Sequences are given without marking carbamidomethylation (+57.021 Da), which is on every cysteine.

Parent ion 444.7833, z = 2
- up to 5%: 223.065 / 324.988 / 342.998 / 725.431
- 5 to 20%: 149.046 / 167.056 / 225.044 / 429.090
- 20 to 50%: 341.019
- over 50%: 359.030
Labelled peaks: none made
Possible peptides:
- ILAAIIM(ox)K | low
Measured neutral mass: 887.552 Da

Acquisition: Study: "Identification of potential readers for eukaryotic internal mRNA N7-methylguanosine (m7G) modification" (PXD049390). The sample is from Homo sapiens. Sample details: strain: HepG2; material: cell lysate; extract: biotinylated RNA probe streptavidin pull-down; fraction: gel band 02. The sample was digested using trypsin. Tandem mass spectra were obtained on Orbitrap Fusion Lumos.